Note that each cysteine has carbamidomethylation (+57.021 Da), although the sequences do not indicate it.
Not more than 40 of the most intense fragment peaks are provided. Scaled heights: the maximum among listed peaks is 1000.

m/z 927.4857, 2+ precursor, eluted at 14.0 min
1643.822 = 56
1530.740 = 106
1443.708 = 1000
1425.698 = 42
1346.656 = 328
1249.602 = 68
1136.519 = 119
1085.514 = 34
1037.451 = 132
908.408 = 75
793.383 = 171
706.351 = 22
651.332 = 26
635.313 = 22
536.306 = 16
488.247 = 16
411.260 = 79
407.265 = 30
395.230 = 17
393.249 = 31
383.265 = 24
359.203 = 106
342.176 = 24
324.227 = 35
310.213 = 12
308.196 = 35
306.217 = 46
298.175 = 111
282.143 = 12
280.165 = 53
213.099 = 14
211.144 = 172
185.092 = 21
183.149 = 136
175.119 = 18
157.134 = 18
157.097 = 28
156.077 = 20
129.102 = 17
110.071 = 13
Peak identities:
| m/z | ion |
|---|---|
| 157.097 | int SP-CO |
| 175.119 | y_1 |
| 183.149 | a_2 |
| 185.092 | int SP |
| 211.144 | b_2 |
| 280.165 | int PLS-H2O |
| 282.143 | int SPP |
| 298.175 | int PLS |
| 306.217 | b_3-H2O |
| 308.196 | int PPL |
| 310.213 | int PLV |
| 324.227 | b_3 |
| 342.176 | y_3-NH3 |
| 359.203 | y_3 |
| 383.265 | a_4 |
| 393.249 | b_4-H2O |
| 395.230 | int PLSP |
| 407.265 | int PPLV |
| 411.260 | b_4 |
| 488.247 | y_4 |
| 536.306 | int PPLVE |
| 635.313 | y_5 |
| 651.332 | int PPLVED |
| 706.351 | y_6 |
| 793.383 | y_7 |
| 908.408 | y_8 |
| 1037.451 | y_9 |
| 1136.519 | y_10 |
| 1249.602 | y_11 |
| 1346.656 | y_12 |
| 1425.698 | y_13-H2O |
| 1443.708 | y_13 |
| 1530.740 | y_14 |
| 1643.822 | y_15 |
Top candidate: LPLSPPLVEDSAFEPSR - secure, 99%
Modified residues: none
Elemental formula: C84H132N20O27
Intensity explained: 96%
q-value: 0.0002
Measured neutral mass: 1852.957 Da
Stretches of unproven order: L1-P2, P15-S16

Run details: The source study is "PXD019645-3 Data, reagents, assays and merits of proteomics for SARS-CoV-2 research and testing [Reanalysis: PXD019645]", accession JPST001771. Conditions of this sample: material: cells. Proteins were proteolysed with trypsin. Instrument | Orbitrap Fusion Lumos.